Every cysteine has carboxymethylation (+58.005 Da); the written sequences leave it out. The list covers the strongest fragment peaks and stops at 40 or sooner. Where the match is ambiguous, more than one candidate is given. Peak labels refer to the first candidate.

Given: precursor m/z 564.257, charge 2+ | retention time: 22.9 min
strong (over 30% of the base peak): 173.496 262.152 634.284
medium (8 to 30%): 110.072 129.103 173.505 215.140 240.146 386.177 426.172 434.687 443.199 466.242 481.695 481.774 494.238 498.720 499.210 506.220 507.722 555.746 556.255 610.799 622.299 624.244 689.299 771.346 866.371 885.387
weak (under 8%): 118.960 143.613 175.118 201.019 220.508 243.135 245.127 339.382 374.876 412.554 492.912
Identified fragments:
mz,ion
175.118,y1
262.152,y2
506.220,y4
634.284,y5
771.346,y6
386.177,y6++
885.387,y7
443.199,y7++
507.722,y8++
243.135,b2
494.238,b4
622.299,b5
866.371,b7
245.127,y2-NH3
434.687,y7-NH3++
498.720,y8-H2O++
499.210,y8-NH3++
215.140,a2
466.242,a4
555.746,parent-NH3++
110.072,Imm-H
Candidate: LENHQEN[+0.9840]SR - very strong
Modifications: deamidation on N7
Chemical formula: C44H70N16O19
Calculated mass: 1126.5003 Da
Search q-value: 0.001
From protein: Cell growth-regulating nucleolar protein (LYAR, Q9NX58)
Protein positions: 208-216

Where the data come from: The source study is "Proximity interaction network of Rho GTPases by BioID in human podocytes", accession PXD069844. Source species: Homo sapiens. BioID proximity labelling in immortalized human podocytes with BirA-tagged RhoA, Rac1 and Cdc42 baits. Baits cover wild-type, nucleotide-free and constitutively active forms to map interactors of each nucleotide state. Experimental condition: material: immortalized podocytes, streptavidin pulldown; treatment: BioID bait Rac1; genotype: wild type. The proteins had been digested by trypsin. Instrument = Orbitrap Fusion.